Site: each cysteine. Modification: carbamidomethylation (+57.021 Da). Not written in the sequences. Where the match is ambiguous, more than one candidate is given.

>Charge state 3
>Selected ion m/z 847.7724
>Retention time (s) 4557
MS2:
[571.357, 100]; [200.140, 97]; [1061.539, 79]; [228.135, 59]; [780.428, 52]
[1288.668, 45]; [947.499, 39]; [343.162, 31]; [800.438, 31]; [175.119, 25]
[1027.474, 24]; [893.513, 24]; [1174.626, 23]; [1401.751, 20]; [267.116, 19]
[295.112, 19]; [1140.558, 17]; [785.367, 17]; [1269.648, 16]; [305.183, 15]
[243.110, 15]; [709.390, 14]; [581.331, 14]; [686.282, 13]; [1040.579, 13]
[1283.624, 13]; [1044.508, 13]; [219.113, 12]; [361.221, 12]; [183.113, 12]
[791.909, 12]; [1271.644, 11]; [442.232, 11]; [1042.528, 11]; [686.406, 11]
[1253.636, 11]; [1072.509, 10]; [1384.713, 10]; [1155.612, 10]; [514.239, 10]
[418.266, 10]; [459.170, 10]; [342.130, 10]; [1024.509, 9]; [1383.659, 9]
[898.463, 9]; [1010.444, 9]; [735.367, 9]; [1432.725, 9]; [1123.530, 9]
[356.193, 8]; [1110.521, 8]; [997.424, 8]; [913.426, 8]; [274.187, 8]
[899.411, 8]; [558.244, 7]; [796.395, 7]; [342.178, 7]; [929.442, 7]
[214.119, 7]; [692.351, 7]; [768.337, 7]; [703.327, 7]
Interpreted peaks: 175.119 (y_1 +R), 274.187 (y_2 +V), 361.221 (y_3 +S), 571.357 (y_5 +PL), 800.438 (y_7 +ND), 947.499 (y_8 +F), 1061.539 (y_9 +N), 1174.626 (y_10 +I), 1288.668 (y_11 +N), 1401.751 (y_12 +L), 228.135 (b_2 +NI), 343.162 (b_3 +D), 442.232 (b_4 +V), 785.367 (b_7 +DEV), 899.411 (b_8 +N), 1027.474 (b_9 +Q), 1140.558 (b_10 +L), 1253.636 (b_11 +L), 1044.508 (y_9-NH3), 1271.644 (y_11-NH3), 1384.713 (y_12-NH3), 768.337 (b_7-NH3), 1010.444 (b_9-NH3), 1123.530 (b_10-NH3), 200.140 (a_2), 214.119 (int(VN)), 243.110 (int(NQ)), 342.178 (int(VNQ)), 356.193 (int(NQL)), 459.170 (int(DVDE))
Putative peptide: NIDVDEVNQLLNINFNDPLSVR [0.99]
Modified residues: none
Formula: C110H177N31O38
Error: +3.3 ppm
Explained intensity: 64%
Bond coverage: 16 of 21
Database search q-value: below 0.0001
From protein: Tyrosine recombinase XerC (xerC, Q7MYN7)
Measured neutral mass: 2540.295 Da
Residues whose order the peaks leave open: N1-I2, D5-V7, N16-D17, P18-L19

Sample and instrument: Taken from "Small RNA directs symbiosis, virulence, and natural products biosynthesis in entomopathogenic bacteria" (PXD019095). The sample was taken from Photorhabdus laumondii. Protein digestion was performed with trypsin. Instrument for these spectra: Q Exactive.